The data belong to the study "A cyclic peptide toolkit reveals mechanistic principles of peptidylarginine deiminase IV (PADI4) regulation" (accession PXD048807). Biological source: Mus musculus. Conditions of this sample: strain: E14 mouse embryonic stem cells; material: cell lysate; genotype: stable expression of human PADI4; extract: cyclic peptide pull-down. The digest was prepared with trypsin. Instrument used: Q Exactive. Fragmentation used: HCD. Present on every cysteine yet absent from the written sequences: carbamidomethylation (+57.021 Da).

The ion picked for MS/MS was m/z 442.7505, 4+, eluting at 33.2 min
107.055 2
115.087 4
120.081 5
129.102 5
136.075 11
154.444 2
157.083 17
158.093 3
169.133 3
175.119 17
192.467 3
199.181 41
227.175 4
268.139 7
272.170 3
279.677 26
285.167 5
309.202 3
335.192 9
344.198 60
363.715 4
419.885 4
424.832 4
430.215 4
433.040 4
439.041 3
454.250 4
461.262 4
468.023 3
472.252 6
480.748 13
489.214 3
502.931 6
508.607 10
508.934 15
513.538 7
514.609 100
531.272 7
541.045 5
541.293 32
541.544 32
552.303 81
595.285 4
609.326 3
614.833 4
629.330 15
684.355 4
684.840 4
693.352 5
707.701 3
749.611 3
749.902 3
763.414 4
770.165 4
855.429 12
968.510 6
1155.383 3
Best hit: IIQRPVTTGDEGGLRR
Est. probability: 0.99
Modifications: none | Theoretical neutral mass: 1766.9751 Da | Precursor error: -1.3 ppm | Explained intensity: 65% | Bond coverage: 10 of 15 | Protein: Helicase-like transcription factor (Hltf, Q6PCN7) | Precursor neutral mass: 1766.973 Da | Residues the ladder does not order: Q3-R4, P5-V6, G12-R15
Peak annotations:
107.055 2 unknown
115.087 4 unknown
120.081 5 unknown
129.102 5 unknown
136.075 11 unknown
154.444 2 unknown
157.083 17 unknown
158.093 3 y1-NH3+
169.133 3 unknown
175.119 17 y1+
192.467 3 unknown
199.181 41 a2+
227.175 4 b2+
268.139 7 y7+++
272.170 3 unknown
279.677 26 y5++
285.167 5 int(QR)
309.202 3 unknown
335.192 9 y6-H2O++
344.198 60 y6++
363.715 4 unknown
419.885 4 y12+++
424.832 4 unknown
430.215 4 y8++
433.040 4 unknown
439.041 3 unknown
454.250 4 unknown
461.262 4 unknown
468.023 3 unknown
472.252 6 unknown
480.748 13 y9++
489.214 3 unknown
502.931 6 unknown
508.607 10 unknown
508.934 15 unknown
513.538 7 unknown
514.609 100 y14+++
531.272 7 y10++
541.045 5 unknown
541.293 32 b10++
541.544 32 unknown
552.303 81 y15+++
595.285 4 unknown
609.326 3 unknown
614.833 4 unknown
629.330 15 y12++
684.355 4 unknown
684.840 4 unknown
693.352 5 unknown
707.701 3 unknown
749.611 3 unknown
749.902 3 unknown
763.414 4 unknown
770.165 4 unknown
855.429 12 unknown
968.510 6 unknown
1155.383 3 unknown